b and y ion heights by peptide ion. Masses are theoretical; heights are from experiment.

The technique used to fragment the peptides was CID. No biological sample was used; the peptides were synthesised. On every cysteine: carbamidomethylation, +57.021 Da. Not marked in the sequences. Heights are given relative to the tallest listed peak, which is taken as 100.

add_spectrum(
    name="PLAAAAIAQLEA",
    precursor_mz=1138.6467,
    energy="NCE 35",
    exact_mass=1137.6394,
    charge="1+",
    mz_values=[353.218,424.255,495.293,608.377,644.361,679.414,715.398,807.472,857.473,920.556,1049.599],
    intensity_values=[2.00,5.00,9.00,28.00,1.00,20.00,2.00,43.99,1.00,93.99,100.00],
    annotation=["b4","b5","b6","b7","y6","b8","y7","b9","y9","b10","b11"]
)

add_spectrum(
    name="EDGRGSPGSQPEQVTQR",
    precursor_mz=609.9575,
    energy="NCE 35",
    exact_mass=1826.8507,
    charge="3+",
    mz_values=[303.178,404.225,422.183,429.227,486.212,493.257,503.294,534.739,536.773,599.260,602.253,631.352,663.289,699.306,712.824,756.327,760.395,763.348,792.398,827.377,843.359,857.448,971.418,985.506],
    intensity_values=[3.00,17.00,3.00,100.00,45.00,7.00,9.00,2.00,1.00,7.00,7.00,12.00,6.00,1.00,12.00,3.00,5.00,3.00,1.00,4.00,4.00,71.00,35.01,1.00],
    annotation=["y2","y3","b9²⁺","y7²⁺","b10²⁺","y8²⁺","y4","b11²⁺","y9²⁺","b12²⁺","b6","y5","b13²⁺","b7","b14²⁺","b8","y6","b15²⁺","y15²⁺","b16²⁺","b9","y7","b10","y8"]
)

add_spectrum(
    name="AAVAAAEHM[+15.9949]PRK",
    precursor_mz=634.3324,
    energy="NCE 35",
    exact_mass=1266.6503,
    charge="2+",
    mz_values=[242.150,303.214,313.187,384.224,400.267,442.724,455.261,478.243,483.229,513.761,547.302,561.280,563.295,584.304,598.814,684.361,721.363,813.404,868.398,884.441,955.478,965.451,1026.515,1121.552,1125.583],
    intensity_values=[15.00,2.00,17.00,25.00,56.01,4.00,21.00,30.00,16.00,85.01,56.01,52.00,58.98,31.01,11.00,100.00,50.98,54.00,71.00,87.01,40.99,1.00,26.00,2.00,3.00],
    annotation=["b3","y2","b4","b5","y3","y7²⁺","b6","y8²⁺","b10²⁺","y9²⁺","y4","b11²⁺","y10²⁺","b7","y11²⁺","y5","b8","y6","b9","y7","y8","b10","y9","b11","y10"]
)

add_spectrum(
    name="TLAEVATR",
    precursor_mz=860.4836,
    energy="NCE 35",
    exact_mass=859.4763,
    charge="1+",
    mz_values=[276.167,286.176,347.204,415.219,446.272,514.287,575.315,585.324,646.352,686.372,759.436],
    intensity_values=[3.00,4.00,5.00,18.01,100.00,13.00,2.00,6.00,9.00,7.00,7.00],
    annotation=["y2","b3","y3","b4","y4","b5","y5","b6","y6","b7","y7"]
)